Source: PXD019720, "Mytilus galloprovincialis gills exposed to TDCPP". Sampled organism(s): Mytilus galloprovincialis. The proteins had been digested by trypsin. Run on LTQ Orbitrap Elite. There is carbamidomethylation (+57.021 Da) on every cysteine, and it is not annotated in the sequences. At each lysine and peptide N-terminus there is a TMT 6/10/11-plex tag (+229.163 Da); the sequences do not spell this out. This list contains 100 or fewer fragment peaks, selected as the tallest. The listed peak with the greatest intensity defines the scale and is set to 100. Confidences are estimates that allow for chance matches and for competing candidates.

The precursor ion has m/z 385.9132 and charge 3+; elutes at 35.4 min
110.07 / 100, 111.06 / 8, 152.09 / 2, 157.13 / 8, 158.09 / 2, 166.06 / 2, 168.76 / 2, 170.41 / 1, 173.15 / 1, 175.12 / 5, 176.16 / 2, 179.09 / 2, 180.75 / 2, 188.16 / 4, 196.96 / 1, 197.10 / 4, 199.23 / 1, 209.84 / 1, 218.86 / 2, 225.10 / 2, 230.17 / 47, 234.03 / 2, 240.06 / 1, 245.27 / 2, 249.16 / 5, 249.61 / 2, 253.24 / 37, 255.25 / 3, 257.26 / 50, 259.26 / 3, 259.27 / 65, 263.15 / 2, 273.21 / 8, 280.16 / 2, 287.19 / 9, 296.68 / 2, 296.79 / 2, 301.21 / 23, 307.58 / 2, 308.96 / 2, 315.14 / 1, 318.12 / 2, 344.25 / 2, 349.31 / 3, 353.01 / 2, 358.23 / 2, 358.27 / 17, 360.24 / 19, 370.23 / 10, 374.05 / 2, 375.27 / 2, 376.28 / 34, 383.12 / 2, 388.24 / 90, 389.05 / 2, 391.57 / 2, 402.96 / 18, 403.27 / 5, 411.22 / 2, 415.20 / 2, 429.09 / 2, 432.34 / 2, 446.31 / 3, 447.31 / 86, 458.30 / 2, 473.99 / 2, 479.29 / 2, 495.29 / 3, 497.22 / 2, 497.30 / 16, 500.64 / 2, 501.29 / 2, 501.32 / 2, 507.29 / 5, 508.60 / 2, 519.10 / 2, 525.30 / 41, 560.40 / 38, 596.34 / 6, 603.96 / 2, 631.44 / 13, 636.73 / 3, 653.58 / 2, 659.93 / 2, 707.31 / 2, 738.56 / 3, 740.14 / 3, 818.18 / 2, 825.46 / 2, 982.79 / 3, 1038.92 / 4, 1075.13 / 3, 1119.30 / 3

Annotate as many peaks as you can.
110.07 (H immonium); 388.24 (b_2); 447.31 (y_2); 230.17 (whole tag); 525.30 (b_3); 560.40 (y_3); 376.28 (y_1); 301.21 (b_1); 360.24 (a_2); 358.27 (y_1-H2O); 497.30 (a_3); 631.44 (y_4); 370.23 (b_2-H2O); 273.21 (a_1); 596.34 (b_4); 507.29 (b_3-H2O); 197.10 (int. SH-CO); 263.15 (b_3²⁺); 225.10 (int. SH)

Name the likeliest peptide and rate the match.
ASHALAK
Match probability: 99%

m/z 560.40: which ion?
m/z 560.40 is identified as y_3, representing the last 3 residues (LAK), charge 1+.

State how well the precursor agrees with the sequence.
Error 0.0 ppm vs. calculated m/z 385.9132.